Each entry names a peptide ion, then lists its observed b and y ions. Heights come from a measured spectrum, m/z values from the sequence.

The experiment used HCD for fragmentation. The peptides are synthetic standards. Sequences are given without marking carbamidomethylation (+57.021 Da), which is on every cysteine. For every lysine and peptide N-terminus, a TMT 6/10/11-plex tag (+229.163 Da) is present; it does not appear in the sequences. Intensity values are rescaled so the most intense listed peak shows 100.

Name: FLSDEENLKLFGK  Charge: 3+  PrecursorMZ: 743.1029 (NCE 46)
376.276:24 [y1]
377.239:100 [b1]
433.297:52 [y2]
490.323:36 [b2]
525.857:4 [y5 2+]
577.355:19 [b3]
580.366:50 [y3]
582.399:4 [y6 2+]
639.421:3 [y7 2+]
692.382:74 [b4]
693.450:26 [y4]
767.930:9 [b9 2+]
821.424:31 [b5]
926.035:1 [y12 2+]
950.467:27 [b6]
1050.708:5 [y5]
1064.510:37 [b7]
1177.594:13 [b8]

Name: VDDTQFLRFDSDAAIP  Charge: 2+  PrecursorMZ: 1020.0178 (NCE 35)
116.071:15 [y1]
229.155:4 [y2]
329.239:12 [b1]
444.266:22 [b2]
559.292:34 [b3]
602.830:9 [b8 2+]
660.340:4 [b4]
733.878:32 [b10 2+]
777.393:4 [b11 2+]
788.399:11 [b5]
834.907:97 [b12 2+]
870.426:52 [b13 2+]
905.944:100 [b14 2+]
935.467:12 [b6]
962.486:42 [b15 2+]
1048.551:6 [b7]
1480.743:6 [y13]
1595.770:3 [y14]
1668.807:4 [b12]

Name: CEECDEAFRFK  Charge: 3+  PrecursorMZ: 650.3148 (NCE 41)
340.226:4 [y3 2+]
376.276:82 [y1]
390.201:35 [b1]
413.760:5 [y4 2+]
449.279:40 [y5 2+]
513.800:71 [y6 2+]
519.243:48 [b2]
523.344:84 [y2]
571.314:3 [y7 2+]
648.286:48 [b3]
651.329:17 [y8 2+]
679.445:3 [y3]
713.800:8 [b9 2+]
715.850:11 [y9 2+]
808.317:21 [b4]
826.514:3 [y4]
923.344:100 [b5]
1026.593:8 [y6]
1052.386:41 [b6]
1123.423:21 [b7]
1141.620:5 [y7]
1270.492:6 [b8]
1301.651:6 [y8]
1430.694:6 [y9]
1559.736:4 [y10]

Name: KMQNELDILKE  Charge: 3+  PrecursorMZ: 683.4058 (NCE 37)
294.218:6 [b1 2+]
359.738:7 [b2 2+]
423.760:13 [y5 2+]
480.789:18 [b4 2+]
505.318:24 [y2]
545.310:41 [b5 2+]
587.428:6 [b1]
601.845:12 [y8 2+]
618.402:23 [y3]
659.365:100 [b7 2+]
715.908:16 [b8 2+]
718.469:3 [b2]
731.486:21 [y4]
772.450:6 [b9 2+]
846.527:17 [b3]
959.597:8 [y6]
960.570:5 [b4]
1088.640:3 [y7]
1089.613:4 [b5]
1202.697:3 [b6]
1317.724:5 [b7]
1430.808:2 [b8]
1461.782:1 [y10]

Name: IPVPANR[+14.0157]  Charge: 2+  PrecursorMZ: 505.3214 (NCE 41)
189.135:61 [y1]
236.137:3 [y4 2+]
303.178:3 [y2]
343.254:70 [b1]
374.215:3 [y3]
440.307:10 [b2]
471.267:30 [y4]
539.375:34 [b3]
570.336:5 [y5]
667.389:100 [y6]
707.465:2 [b5]
821.508:2 [b6]

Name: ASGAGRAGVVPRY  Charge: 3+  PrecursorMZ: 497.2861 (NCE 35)
182.081:10 [y1]
301.207:7 [b1]
365.214:36 [b6 2+]
429.243:4 [b8 2+]
435.235:23 [y3]
445.261:18 [b3]
478.777:38 [b9 2+]
516.298:31 [b4]
528.312:100 [b10 2+]
534.303:27 [y4]
573.319:17 [b5]
576.838:7 [b11 2+]
595.325:8 [y12 2+]
633.372:11 [y5]
690.393:31 [y6]
761.430:34 [y7]